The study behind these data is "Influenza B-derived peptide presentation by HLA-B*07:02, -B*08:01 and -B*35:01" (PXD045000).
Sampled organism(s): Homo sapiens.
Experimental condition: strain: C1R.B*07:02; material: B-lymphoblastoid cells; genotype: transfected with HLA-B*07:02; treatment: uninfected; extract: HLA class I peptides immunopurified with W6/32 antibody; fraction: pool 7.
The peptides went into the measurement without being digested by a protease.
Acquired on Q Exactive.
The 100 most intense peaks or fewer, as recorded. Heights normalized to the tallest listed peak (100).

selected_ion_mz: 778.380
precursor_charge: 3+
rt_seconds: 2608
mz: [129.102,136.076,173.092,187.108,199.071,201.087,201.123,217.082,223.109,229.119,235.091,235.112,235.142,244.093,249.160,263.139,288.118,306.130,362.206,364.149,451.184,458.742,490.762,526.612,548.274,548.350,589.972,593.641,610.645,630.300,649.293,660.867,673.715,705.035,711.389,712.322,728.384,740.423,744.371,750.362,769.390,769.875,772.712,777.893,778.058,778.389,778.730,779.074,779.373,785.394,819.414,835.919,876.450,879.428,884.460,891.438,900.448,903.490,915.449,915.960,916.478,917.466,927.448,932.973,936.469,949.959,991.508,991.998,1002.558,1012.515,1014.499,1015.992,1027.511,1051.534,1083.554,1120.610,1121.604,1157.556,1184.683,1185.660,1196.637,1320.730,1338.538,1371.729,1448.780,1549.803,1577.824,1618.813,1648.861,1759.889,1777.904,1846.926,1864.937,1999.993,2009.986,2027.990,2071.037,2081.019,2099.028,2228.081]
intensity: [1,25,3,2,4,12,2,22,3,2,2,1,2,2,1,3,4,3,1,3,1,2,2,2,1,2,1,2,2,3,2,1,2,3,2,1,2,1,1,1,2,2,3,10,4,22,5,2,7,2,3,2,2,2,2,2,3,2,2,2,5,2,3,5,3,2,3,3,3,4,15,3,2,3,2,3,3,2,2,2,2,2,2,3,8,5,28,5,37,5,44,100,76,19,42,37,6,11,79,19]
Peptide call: IDLEKERHVSIQEAESYAES (prob. 99%)
Chemical formula: C99H157N27O38
Theoretical neutral mass: 2332.1183 Da
Bond coverage: 12 of 19
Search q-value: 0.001
Protein match: Ras-related protein Rab-21 (RAB21, Q9UL25)
Location: 134-153
Species: Homo sapiens
Neutral mass: 2332.118 Da
Marked peaks: 235.091 is y2 | 306.130 is y3 | 229.119 is b2 | 728.384 is b6 | 1120.610 is b9 | 1320.730 is b11 | 660.867 is b11++ | 1448.780 is b12 | 1577.824 is b13 | 1648.861 is b14 | 1777.904 is b15 | 1864.937 is b16 | 932.973 is b16++ | 2027.990 is b17 | 1014.499 is b17++ | 2099.028 is b18 | 2228.081 is b19 | 217.082 is y2-H2O | 288.118 is y3-H2O | 451.184 is y4-H2O | 1759.889 is b15-H2O | 1846.926 is b16-H2O | 2009.986 is b17-H2O | 2081.019 is b18-H2O | 201.123 is a2 | 1999.993 is a17 | 2071.037 is a18 | 772.712 is parent-NH3+++ | 173.092 is int. EA-CO | 187.108 is int. VS | 201.087 is int. EA | 364.149 is int. YAE | 136.076 is immonium Y | 1121.604 is b9 isotope